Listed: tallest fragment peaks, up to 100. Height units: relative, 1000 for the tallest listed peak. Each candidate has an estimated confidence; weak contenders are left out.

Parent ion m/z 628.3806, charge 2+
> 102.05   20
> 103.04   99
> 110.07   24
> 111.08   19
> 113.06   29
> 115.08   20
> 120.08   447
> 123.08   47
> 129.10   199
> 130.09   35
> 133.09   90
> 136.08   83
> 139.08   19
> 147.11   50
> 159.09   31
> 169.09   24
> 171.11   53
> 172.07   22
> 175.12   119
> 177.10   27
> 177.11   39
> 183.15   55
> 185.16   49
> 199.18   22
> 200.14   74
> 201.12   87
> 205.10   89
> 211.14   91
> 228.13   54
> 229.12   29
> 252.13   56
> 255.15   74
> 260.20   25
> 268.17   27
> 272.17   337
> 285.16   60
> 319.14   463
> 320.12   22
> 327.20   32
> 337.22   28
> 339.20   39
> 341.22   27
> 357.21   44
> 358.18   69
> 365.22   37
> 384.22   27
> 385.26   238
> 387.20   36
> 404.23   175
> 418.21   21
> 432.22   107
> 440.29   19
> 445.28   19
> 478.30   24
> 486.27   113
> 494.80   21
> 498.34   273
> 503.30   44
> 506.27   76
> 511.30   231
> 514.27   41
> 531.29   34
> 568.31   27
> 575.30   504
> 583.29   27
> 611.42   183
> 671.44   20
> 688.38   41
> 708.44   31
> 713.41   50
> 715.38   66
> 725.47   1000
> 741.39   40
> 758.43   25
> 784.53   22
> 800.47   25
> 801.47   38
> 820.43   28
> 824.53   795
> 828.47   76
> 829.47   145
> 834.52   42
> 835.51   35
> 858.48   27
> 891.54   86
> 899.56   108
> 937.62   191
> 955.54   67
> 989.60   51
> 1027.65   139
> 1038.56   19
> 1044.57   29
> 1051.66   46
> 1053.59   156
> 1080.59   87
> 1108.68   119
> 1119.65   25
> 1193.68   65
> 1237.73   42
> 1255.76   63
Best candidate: DIKDLIINAIK
Posterior probability: 85%
Next best: none in contention
Modified residues: none; Molecular formula: C57H102N14O17; Monoisotopic mass: 1254.7547 Da; Explained intensity: 9%; Protein match: NADP-dependent D-sorbitol-6-phosphate dehydrogenase-like (LOC104249826, A0A1U7YRP3); Position in protein: 25-35; Observed mass: 1254.747 Da; Order not shown by the fragments: D1-I2, N8-A9
Peaks accounted for: y1-H2O 129.10 | y1-NH3 130.09 | y1 147.11 | a2 201.12 | b2 229.12 | y2 260.20 | b3-H2O 339.20 | b3 357.21 | y4 445.28 | y6 671.44 | y7 784.53 | y8 899.56 | y9 1027.65 | precursor 1255.76

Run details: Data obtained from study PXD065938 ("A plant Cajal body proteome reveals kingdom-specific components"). Sample species: Nicotiana benthamiana. Sample details: material: leaf nuclear fractions and isolated Cajal bodies; extract: fluorescence-activated sorted nuclei and particles, crosslink reversed; method: label-free, Orbitrap Exploris 480, top20 HCD; pooled peak list. The protease here was trypsin. Fragment peaks have been charge-reduced to 1+ wherever their charge could be determined.